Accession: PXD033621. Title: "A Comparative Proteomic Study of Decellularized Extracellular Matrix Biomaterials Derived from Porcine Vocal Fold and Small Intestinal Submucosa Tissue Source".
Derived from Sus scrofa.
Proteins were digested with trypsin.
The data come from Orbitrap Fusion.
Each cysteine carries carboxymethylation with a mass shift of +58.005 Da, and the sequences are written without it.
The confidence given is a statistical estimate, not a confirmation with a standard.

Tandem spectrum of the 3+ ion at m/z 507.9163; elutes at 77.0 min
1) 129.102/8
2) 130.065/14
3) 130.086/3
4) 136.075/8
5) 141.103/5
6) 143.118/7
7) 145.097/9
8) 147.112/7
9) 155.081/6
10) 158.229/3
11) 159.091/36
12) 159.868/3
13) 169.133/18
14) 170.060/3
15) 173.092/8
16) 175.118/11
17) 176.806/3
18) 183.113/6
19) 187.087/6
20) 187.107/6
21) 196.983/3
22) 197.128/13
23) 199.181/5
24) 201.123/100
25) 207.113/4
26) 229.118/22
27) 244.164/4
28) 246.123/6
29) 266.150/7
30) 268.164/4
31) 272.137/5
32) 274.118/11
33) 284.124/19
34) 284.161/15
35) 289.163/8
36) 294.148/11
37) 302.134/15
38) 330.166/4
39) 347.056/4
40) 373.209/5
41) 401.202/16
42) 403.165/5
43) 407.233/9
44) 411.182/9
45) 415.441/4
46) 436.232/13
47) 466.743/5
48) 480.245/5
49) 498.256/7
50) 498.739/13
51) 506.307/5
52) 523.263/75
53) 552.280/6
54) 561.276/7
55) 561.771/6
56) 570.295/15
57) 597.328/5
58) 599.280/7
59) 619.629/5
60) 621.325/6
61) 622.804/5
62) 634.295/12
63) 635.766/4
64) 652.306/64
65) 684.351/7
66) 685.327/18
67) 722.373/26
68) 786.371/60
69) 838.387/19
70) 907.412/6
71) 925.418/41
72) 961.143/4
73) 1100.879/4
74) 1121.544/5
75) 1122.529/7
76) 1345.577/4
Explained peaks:
175.12	y1+ +R
289.16	y2+ +N
436.23	y3+ +F
523.26	y4+ +S
652.31	y5+ +E
838.39	y6+ +W
925.42	y7+ +S
1121.54	y9+ +PV
561.28	y9++
173.09	b2+ +AT
302.13	b3+ +E
401.20	b4+ +V
498.26	b5+ +P
597.33	b6+ +V
684.35	b7+ +S
272.14	y2-NH3+
634.30	y5-H2O+
411.18	y6-NH3++
907.41	y7-H2O+
155.08	b2-H2O+
284.12	b3-H2O+
480.25	b5-H2O+
145.10	a2+
373.21	a4+
169.13	VP-CO internal
187.11	VS internal
197.13	VP internal
201.12	EV-CO internal
229.12	EV internal
246.12	SW-CO internal
266.15	PVS-H2O internal
274.12	SW internal
284.16	PVS internal
330.17	TEV internal
403.17	SWE internal
599.28	PVSWE internal
159.09	imm. W
Best match: ATEVPVSWESFNR
Match probability: 99%
Modified residues: none | Molecular formula: C68H100N18O22 | Precursor mass error: +0.7 ppm | Matched intensity: 66% | Bond coverage: 11 of 12 | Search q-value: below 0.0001 | Observed mass: 1520.727 Da